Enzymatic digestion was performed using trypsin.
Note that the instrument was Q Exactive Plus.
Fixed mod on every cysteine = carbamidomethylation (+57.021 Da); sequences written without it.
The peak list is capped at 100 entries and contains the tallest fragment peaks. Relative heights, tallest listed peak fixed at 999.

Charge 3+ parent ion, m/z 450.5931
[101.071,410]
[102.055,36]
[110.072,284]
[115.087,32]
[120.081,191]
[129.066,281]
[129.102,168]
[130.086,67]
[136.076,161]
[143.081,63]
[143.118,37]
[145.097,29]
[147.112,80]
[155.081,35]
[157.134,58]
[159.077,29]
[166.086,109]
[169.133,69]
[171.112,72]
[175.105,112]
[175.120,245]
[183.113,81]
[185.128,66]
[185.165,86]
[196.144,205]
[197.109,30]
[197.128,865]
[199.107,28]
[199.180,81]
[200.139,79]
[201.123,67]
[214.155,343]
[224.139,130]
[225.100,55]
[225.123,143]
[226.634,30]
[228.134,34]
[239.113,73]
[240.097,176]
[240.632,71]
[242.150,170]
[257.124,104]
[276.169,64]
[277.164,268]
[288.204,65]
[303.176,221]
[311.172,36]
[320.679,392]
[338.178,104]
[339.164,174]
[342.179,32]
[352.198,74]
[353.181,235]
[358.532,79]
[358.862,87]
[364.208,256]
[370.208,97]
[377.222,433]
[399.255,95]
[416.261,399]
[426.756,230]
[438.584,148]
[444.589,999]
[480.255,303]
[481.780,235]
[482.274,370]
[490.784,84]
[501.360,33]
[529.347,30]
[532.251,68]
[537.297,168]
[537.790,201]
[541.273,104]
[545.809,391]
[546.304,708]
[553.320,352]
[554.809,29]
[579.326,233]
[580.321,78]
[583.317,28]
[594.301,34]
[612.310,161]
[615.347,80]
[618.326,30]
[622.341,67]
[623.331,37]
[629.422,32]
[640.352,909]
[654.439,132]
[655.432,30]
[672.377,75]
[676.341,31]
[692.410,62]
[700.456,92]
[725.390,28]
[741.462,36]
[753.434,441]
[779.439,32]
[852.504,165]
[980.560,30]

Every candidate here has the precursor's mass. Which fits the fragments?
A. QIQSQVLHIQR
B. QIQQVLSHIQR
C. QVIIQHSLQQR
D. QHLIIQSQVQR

Answer: B
Matches (b and y ions) = 10 for A, 16 for B, 3 for C and 2 for D.

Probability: 0.99
Peak labels: 101.07 is a1 | 110.07 is Imm-H | 175.12 is y1 | 183.11 is internal LS-H2O | 200.14 is internal QV-CO | 201.12 is internal LS | 214.16 is a2 | 224.14 is b2-H2O | 225.10 is internal SH | 225.12 is b2-NH3 | 228.13 is internal QV | 242.15 is b2 | 257.12 is internal QQ | 277.16 is y4++ | 303.18 is y2 | 320.68 is y5++ | 352.20 is b3-H2O | 353.18 is b3-NH3 | 370.21 is b3 | 377.22 is y6++ | 416.26 is y3 | 426.76 is y7++ | 444.59 is p-H2O+++ | 480.26 is b4-H2O | 481.78 is y8-H2O++ | 482.27 is y8-NH3++ | 490.78 is y8++ | 545.81 is y9-H2O++ | 546.30 is y9-NH3++ | 553.32 is y4 | 554.81 is y9++ | 579.33 is b5-H2O | 622.34 is y5-H2O | 623.33 is y5-NH3 | 640.35 is y5 | 692.41 is b6-H2O | 753.43 is y6 | 779.44 is b7-H2O | 852.50 is y7 | 980.56 is y8